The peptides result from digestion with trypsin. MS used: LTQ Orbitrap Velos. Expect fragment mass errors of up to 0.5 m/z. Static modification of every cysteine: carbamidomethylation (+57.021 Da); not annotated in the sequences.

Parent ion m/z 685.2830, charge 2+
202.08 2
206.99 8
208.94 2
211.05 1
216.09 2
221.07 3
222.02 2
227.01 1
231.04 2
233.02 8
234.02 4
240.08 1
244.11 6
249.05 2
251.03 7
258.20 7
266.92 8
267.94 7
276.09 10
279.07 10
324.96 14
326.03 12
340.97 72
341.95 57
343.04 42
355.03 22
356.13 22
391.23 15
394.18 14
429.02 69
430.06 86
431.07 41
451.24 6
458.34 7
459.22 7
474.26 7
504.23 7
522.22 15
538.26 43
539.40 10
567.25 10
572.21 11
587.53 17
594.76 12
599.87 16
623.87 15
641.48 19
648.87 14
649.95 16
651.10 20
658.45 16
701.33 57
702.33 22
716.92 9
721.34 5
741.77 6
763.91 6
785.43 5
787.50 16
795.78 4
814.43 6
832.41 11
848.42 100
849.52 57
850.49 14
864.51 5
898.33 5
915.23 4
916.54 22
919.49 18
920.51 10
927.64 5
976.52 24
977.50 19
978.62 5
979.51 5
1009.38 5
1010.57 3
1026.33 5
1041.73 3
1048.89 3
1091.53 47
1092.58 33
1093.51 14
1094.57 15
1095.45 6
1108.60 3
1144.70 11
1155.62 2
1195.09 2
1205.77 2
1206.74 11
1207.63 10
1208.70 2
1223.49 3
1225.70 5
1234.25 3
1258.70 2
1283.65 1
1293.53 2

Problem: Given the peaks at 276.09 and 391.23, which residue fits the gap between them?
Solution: For a gap of 115.14, the match is aspartate (D), with residue mass 115.03.

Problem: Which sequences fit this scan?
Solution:
* YDDGAFYFDEK, 99%

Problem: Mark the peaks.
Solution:
258.20 y2-H2O
276.09 y2
279.07 b2
391.23 y3
394.18 b3
451.24 b4
504.23 b5-H2O
522.22 b5
538.26 y4
539.40 y4+i
701.33 y5
702.33 y5+i
814.43 b7-H2O
832.41 b7
848.42 y6
849.52 y6+i
919.49 y7
920.51 y7+i
976.52 y8
1091.53 y9
1092.58 y9+i
1094.57 b9
1095.45 b9+i
1223.49 b10

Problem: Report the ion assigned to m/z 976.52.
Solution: The peak at m/z 976.52 is the ion y8, which here means the last 8 residues (GAFYFDEK), charge 1+.

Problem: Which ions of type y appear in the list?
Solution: y2, y3, y4, y5, y6, y7, y8 and y9.

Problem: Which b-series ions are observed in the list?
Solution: b2, b3, b4, b5, b7, b9 and b10.

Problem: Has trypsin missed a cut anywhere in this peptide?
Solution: The peptide contains none.